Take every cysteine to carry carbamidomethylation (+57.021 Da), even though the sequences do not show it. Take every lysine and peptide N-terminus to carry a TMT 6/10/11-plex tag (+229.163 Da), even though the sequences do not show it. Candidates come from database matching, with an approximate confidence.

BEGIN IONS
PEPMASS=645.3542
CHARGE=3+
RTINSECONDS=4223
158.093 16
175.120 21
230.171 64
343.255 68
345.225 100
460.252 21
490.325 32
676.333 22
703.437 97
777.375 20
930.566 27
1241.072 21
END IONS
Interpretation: LFVGGLNVQTTDDGLR
Probability correct: 99%
Mods: only the fixed ones | Molecular formula: C82[13C]4H141N22[15N]O27 | Matched intensity: 96% | Cleavages seen: 9 of 15 | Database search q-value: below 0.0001 | Observed mass: 1933.041 Da | Order not shown by the fragments: V3-G5, L6-N7, V8-Q9, T11-D12, G14-L15
Ion assignments:
158.093,y1-NH3
175.120,y1
230.171,tag ion
343.255,b1
345.225,y3
460.252,y4
490.325,b2
676.333,y6
703.437,b5
777.375,y7
930.566,b7

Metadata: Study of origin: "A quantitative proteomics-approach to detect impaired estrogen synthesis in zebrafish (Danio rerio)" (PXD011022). This sample is of Danio rerio origin. Sample conditions: material: testis; time: 21 days exposure. For digestion, trypsin was used. MS instrument: Q Exactive.